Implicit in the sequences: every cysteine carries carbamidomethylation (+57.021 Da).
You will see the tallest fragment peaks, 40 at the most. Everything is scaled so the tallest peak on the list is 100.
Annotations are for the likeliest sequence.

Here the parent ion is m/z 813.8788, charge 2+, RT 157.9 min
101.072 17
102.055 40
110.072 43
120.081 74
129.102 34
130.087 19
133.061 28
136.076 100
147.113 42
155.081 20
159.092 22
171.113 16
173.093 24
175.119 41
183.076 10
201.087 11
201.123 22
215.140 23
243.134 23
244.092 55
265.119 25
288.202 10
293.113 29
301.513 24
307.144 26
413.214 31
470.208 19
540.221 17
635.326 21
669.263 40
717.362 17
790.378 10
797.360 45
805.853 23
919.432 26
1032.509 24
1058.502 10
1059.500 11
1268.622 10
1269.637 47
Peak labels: [(147.113, "y1 +K"), (307.144, "y2 +C"), (470.208, "y3 +Y"), (1059.500, "y8"), (1269.637, "y10 +PI"), (244.092, "b2 +DQ"), (129.102, "y1-H2O"), (130.087, "y1-NH3"), (101.072, "imm. Q"), (120.081, "imm. F"), (136.076, "imm. Y")]
Interpretation: DQNPIDN(+0.98)VLFYCK
Assignment confidence: moderate, 70%
Also possible: DQN(+0.98)PIDNVLFYCK (very weak, 15%)
Species: Gallus gallus
Measured neutral mass: 1625.743 Da

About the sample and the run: The sample: organism: Gallus gallus; fraction: high-pH fraction 7. The protease used was trypsin. Instrument = Q Exactive; fragmentation = HCD.